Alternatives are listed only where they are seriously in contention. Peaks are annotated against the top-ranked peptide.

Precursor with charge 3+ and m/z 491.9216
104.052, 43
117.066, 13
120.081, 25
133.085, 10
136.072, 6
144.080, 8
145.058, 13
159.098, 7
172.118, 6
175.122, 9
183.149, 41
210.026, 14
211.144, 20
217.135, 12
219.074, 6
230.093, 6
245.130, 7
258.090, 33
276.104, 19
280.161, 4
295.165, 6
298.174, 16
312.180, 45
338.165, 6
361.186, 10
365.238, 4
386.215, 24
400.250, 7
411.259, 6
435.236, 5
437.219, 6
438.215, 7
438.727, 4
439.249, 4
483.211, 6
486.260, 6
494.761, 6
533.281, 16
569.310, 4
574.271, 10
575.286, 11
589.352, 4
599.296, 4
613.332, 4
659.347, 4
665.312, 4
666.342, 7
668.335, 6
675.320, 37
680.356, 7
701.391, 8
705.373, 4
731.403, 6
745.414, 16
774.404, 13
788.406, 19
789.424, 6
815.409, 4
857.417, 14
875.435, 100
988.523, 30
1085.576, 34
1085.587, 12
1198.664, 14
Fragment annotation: M immonium 104.05, a2 117.07, F immonium 120.08, b2 145.06, y1 175.12, internal-LP-28 183.15, internal-LP 211.14, internal-ML-28 217.14, internal-ML 245.13, b3-18 258.09, b3 276.10, internal-PLS 298.17, y2 312.18, y5^2 338.17, internal-LPLS 411.26, y7^2 438.22, y8-17^2 486.26, y8^2 494.76, y4 574.27, b7-18 668.34, y5 675.32, y6 788.41, y7-18 857.42, y7 875.44, y8 988.52, y9 1085.58, y10 1198.66
First choice: GSMLPLSLTFDHR (99%)
Modifications: none
Chemical formula: C65H104N18O19S
Calculated monoisotopic mass: 1472.7446 Da
Explained intensity: 68%
Bonds covered: 10 of 12
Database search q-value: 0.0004
Order not fixed by the main ion series: G1-S2, F10-D11

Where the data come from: Sample: Bacillus thuringiensis. Protein (10 µg) reduced with DTT, alkylated with iodoacetamide, trypsin digested; nanoLC on C18 (7–40% acetonitrile, 20 min) with data-dependent acquisition on a TripleTOF 6600plus. Proteolysis was carried out with trypsin. Recorded on TripleTOF 6600.